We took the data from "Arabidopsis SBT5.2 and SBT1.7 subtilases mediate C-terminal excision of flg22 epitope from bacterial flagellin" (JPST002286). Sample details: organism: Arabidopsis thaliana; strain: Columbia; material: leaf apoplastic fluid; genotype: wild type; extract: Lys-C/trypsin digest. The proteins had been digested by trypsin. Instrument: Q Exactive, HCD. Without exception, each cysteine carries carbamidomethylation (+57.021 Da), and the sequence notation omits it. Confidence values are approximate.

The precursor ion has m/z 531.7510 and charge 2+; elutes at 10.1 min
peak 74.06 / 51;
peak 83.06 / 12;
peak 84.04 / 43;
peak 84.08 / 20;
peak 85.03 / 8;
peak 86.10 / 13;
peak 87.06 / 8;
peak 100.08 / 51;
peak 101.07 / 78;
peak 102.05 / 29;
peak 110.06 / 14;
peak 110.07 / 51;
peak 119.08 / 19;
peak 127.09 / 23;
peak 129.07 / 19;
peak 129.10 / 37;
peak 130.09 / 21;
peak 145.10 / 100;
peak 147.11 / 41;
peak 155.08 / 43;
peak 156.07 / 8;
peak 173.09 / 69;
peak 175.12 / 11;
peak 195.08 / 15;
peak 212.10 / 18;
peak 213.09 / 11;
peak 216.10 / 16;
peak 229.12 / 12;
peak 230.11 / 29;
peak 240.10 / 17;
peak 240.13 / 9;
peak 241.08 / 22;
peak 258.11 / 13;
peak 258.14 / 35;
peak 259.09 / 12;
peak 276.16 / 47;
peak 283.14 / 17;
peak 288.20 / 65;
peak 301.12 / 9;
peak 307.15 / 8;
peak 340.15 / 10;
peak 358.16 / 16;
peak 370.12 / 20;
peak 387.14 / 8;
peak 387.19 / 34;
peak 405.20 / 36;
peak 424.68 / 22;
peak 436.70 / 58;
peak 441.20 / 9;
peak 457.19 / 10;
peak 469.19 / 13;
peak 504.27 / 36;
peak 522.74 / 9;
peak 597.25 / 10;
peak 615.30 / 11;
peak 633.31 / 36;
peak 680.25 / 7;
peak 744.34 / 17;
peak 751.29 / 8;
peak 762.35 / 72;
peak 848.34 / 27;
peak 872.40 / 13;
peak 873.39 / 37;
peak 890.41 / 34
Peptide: ATQEEVEEK
Posterior probability: 0.99
Other candidates: none
Mods: none
Elemental formula: C43H71N11O20
Error: -0.2 ppm
Bonds covered: 7 of 8
Observed mass: 1061.487 Da
Interpreted peaks: 145.10 (a2+), 101.07 (Q immonium), 762.35 (y6+), 173.09 (b2+), 436.70 (y7-H2O++), 74.06 (T immonium), 276.16 (y2+), 84.04 (E-H2O immonium), 155.08 (b2-H2O+), 147.11 (y1+), 129.10 (y1-H2O+), 873.39 (y7-NH3+), 405.20 (y3+), 633.31 (y5+), 504.27 (y4+), 258.14 (y2-H2O+), 387.19 (y3-H2O+), 890.41 (y7+), 230.11 (int(TQ)), 102.05 (E immonium), 241.08 (int(EE-H2O)), 130.09 (y1-NH3+), 84.08 (K-NH3 immonium), 212.10 (int(TQ-H2O)), 283.14 (b3-H2O+), 744.34 (y6-H2O+), 240.10 (int(QE-H2O)), 358.16 (int(EEV)), 258.11 (int(QE)), 872.40 (y7-H2O+), 259.09 (int(EE)), 229.12 (int(EV)), 615.30 (y5-H2O+), 340.15 (int(EEV-H2O)), 522.74 (precursor-H2O++)